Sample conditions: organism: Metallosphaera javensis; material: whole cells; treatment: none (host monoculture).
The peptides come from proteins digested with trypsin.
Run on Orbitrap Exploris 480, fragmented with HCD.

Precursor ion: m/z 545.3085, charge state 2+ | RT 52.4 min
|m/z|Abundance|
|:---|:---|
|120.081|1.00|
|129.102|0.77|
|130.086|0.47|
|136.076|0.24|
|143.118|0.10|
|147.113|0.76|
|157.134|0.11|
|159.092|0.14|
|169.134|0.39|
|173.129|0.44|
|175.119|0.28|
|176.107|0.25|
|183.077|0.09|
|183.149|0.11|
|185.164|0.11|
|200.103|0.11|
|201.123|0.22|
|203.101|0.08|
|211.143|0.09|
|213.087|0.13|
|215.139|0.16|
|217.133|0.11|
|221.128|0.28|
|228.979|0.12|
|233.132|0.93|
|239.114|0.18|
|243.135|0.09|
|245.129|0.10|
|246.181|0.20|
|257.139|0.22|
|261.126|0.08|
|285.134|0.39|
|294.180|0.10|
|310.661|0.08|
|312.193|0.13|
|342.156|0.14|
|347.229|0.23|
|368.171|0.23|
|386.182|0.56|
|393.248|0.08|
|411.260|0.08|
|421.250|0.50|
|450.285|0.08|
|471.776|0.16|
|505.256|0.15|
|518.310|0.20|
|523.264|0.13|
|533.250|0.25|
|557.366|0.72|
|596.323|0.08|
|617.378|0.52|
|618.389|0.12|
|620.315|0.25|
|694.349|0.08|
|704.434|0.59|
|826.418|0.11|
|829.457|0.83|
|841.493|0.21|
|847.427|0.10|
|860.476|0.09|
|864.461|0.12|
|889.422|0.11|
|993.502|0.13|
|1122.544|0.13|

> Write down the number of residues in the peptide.
Its length is 9 residues.

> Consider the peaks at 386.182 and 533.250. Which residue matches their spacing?
The interval measures 147.068 and matches phenylalanine (F), residue mass 147.068.

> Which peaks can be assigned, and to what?
147.11 (y(1) +K) | 246.18 (y(2) +V) | 347.23 (y(3) +T) | 557.37 (y(5) +PI) | 704.43 (y(6) +F) | 841.49 (y(7) +H) | 421.25 (y(7) 2+) | 471.78 (y(8) 2+ +T) | 386.18 (b(3) +FTH) | 533.25 (b(4) +F) | 129.10 (y(1)-H2O) | 130.09 (y(1)-NH3) | 368.17 (b(3)-H2O) | 826.42 (b(7)-H2O) | 221.13 (a(2)) | 505.26 (a(4)) | 294.18 (internal PIT-H2O) | 312.19 (internal PIT) | 411.26 (internal PITV) | 120.08 (imm F)

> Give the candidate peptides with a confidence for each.
- FTHFPITVK (confidence 99%)

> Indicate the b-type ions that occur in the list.
b3 and b4.

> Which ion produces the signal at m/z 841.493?
What appears at m/z 841.493 is y(7), namely the last 7 residues (HFPITVK), charge 1+.

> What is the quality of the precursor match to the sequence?
The m/z calculates to 545.3082, so the error is +0.5 ppm.

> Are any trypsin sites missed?
No site was missed.